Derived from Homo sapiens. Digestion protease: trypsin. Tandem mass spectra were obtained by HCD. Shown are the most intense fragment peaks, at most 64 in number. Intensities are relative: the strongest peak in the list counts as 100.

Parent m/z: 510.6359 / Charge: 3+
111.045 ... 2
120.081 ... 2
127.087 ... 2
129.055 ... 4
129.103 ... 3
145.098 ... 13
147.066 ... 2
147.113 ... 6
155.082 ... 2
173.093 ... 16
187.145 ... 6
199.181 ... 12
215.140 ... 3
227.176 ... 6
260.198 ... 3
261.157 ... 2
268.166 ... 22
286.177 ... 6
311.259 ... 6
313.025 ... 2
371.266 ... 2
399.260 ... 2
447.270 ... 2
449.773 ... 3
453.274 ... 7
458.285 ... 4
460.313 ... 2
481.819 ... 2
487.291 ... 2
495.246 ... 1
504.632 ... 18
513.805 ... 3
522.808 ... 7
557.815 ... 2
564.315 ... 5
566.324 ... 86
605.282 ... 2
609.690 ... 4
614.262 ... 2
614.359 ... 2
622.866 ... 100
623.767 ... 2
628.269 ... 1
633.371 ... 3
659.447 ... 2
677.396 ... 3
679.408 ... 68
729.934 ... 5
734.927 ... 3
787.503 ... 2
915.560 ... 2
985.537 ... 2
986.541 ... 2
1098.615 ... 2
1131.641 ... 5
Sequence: ATIISEQQAKSLLK (almost certain)
Molecular formula: C67H120N18O22; Monoisotopic mass: 1528.8825 Da; Precursor error: +2.2 ppm; Intensity explained: 87%; Bond coverage: 12 of 13; Residues whose order the peaks leave open: A9-K10
Fragment matches:
129.103	y1-H2O
145.098	a2
147.113	y1
155.082	b2-H2O
173.093	b2
187.145	y3++
199.181	int. II-CO
215.140	int. TI
227.176	int. II
260.198	y2
268.166	b3-H2O
286.177	b3
371.266	a4
399.260	b4
449.773	y8-NH3++
453.274	y12+++
458.285	y8++
460.313	y4
504.632	precursor-H2O+++
513.805	y9-H2O++
522.808	y9++
557.815	y10-NH3++
566.324	y10++
622.866	y11++
659.447	y6
679.408	y12++
729.934	y13++
787.503	y7
915.560	y8
1131.641	y10